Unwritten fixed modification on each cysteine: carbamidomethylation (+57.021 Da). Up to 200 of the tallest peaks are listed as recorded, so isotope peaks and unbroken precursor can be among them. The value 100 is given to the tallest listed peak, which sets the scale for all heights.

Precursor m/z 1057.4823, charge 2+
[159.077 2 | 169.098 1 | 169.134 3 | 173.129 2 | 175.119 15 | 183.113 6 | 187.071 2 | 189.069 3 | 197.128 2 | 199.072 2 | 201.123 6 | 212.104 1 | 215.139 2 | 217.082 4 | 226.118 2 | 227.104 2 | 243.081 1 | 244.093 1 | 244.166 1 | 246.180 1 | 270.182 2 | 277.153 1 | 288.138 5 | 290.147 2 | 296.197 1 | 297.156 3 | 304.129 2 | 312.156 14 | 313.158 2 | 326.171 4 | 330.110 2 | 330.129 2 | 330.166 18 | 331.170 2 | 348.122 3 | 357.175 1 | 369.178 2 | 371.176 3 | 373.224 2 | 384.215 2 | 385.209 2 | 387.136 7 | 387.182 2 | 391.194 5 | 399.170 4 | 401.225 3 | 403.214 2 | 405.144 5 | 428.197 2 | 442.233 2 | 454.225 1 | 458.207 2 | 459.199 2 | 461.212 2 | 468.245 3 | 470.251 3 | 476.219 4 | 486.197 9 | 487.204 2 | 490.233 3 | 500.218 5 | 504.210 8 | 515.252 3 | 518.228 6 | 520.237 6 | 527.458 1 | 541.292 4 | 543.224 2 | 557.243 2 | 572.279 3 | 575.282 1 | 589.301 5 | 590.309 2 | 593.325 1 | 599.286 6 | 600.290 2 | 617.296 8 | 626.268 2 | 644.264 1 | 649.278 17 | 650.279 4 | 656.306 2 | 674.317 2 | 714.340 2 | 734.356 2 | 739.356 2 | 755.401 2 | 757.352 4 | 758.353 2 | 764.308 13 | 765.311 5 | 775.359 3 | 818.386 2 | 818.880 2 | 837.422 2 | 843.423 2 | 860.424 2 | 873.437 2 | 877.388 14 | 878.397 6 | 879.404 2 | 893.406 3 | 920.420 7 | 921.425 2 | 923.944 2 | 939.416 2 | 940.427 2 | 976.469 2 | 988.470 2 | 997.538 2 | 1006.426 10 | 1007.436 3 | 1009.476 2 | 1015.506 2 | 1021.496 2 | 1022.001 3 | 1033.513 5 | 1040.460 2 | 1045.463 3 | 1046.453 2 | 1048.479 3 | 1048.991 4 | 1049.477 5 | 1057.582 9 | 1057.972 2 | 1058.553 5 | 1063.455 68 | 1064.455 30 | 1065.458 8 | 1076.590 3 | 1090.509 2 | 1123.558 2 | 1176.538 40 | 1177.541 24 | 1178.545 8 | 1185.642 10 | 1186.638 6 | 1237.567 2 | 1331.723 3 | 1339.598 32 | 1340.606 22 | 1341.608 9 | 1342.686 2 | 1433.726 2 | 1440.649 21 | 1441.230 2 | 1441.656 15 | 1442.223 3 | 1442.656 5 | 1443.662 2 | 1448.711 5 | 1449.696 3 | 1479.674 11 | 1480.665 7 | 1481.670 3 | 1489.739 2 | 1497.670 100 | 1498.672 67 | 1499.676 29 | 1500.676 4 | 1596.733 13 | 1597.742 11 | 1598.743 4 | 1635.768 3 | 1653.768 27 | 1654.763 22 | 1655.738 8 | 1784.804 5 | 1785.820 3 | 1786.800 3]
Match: LSEMGVGTYLGELDEETDR (prob. 99%)
Mods: none; Chemical formula: C88H140N22O36S; Calculated monoisotopic mass: 2112.9521 Da; Bonds covered: 17 of 18; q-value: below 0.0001; From protein: NADP-dependent oxidoreductase domain-containing protein (aq_323, O66660); Residues: 11-29; Species: Aquifex aeolicus; Measured neutral mass: 2112.950 Da
Matched peaks: 1497.67 y13; 1063.46 y9; 1498.67 y13 iso1; 1176.54 y10; 1339.60 y11; 1064.46 y9 iso1; 1499.68 y13 iso2; 1653.77 y15; 1177.54 y10 iso1; 1340.61 y11 iso1; 1654.76 y15 iso1; 1440.65 y12; 330.17 b3; 649.28 y5; 175.12 y1; 1441.66 y12 iso1; 312.16 b3-H2O; 877.39 y7; 1596.73 y14; 764.31 y6; 1597.74 y14 iso1; 1479.67 y13-H2O; 1006.43 y8; 1341.61 y11 iso2; 1065.46 y9 iso2; 617.30 b6; 1178.55 y10 iso2; 920.42 b9-H2O; 1480.67 y13-H2O iso1; 201.12 b2; 520.24 y4; 183.11 b2-H2O; 599.29 b6-H2O; 518.23 b5; 878.40 y7 iso1; 589.30 a6; 391.19 y3; 1784.80 y16; 765.31 y6 iso1; 500.22 b5-H2O; 1033.51 b10-H2O; 405.14 internal-SEMG; 1442.66 y12 iso2; 288.14 internal-MGV; 757.35 b8-H2O; 1598.74 y14 iso2; 1500.68 y13 iso3; 217.08 internal-SE; 650.28 y5 iso1; 490.23 a5; 1048.48 prec-H2O^2; 348.12 internal-SEM; 1007.44 y8 iso1; 1635.77 y15-H2O; 1481.67 y13-H2O iso2; 1785.82 y16 iso1; 775.36 b8; 189.07 internal-MG; 600.29 b6-H2O iso1; 290.15 y2; 656.31 b7-H2O; 921.43 b9-H2O iso1; 173.13 a2; 758.35 b8-H2O iso1; 313.16 b3-H2O iso1; 187.07 internal-GE; 590.31 a6 iso1; 674.32 b7; 487.20 internal-ELDE; 818.39 y15-H2O^2; 461.21 b4; 1443.66 y12 iso3; 1237.57 b12; 331.17 b3 iso1; 879.40 y7 iso2; 330.11 internal-SEM-H2O; 159.08 internal-GT; 199.07 internal-SE-H2O; 277.15 internal-YL

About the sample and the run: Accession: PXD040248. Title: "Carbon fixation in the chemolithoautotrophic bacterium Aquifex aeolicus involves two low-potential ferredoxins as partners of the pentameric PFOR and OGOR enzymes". The sample under study is from Aquifex aeolicus. Recorded for this sample: strain: VF5; material: cells; medium: SME mineral medium with thiosulfate under H2/CO2; time: late exponential phase; extract: total protein extract (5% SDS), S-Trap digestion. The peptides come from proteins digested with trypsin. Measured on Q Exactive (HCD).